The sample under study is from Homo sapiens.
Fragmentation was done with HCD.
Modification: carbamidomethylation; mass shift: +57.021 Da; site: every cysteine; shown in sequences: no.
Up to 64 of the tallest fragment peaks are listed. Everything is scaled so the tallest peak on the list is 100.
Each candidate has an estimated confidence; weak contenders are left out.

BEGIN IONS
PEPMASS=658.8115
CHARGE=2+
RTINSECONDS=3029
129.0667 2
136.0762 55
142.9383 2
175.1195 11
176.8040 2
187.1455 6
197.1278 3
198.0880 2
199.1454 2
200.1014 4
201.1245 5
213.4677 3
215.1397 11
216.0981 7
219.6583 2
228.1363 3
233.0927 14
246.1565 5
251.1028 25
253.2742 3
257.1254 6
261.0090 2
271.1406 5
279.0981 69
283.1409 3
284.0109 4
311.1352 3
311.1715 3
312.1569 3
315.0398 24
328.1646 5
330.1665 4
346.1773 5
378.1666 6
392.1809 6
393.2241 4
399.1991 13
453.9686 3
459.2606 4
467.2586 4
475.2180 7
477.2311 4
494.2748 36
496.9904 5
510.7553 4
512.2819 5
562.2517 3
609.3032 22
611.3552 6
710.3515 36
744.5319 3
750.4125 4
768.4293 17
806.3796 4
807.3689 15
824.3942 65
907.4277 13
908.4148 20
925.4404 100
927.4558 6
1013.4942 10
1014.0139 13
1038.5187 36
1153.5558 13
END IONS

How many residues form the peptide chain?
Number of residues: 11.

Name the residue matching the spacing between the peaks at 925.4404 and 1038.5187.
The difference is 113.0783, which corresponds to leucine or isoleucine (L/I), residue mass 113.0841.

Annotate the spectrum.
175.1195 = y_1 +R; 246.1565 = y_2 +A; 393.2241 = y_3 +F; 494.2748 = y_4 +T; 609.3032 = y_5 +D; 710.3515 = y_6 +T; 824.3942 = y_7 +N; 925.4404 = y_8 +T; 1038.5187 = y_9 +I; 1153.5558 = y_10 +D; 279.0981 = b_2 +YD; 392.1809 = b_3 +I; 806.3796 = y_7-H2O; 807.3689 = y_7-NH3; 907.4277 = y_8-H2O; 908.4148 = y_8-NH3; 510.7553 = y_9-H2O++; 475.2180 = b_4-H2O; 251.1028 = a_2; 187.1455 = int IT-CO; 197.1278 = int IT-H2O; 198.0880 = int TN-H2O; 215.1397 = int IT; 216.0981 = int TN; 312.1569 = int DIT-H2O; 330.1665 = int DIT; 136.0762 = imm Y

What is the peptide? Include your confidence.
YDITNTDTFAR 99%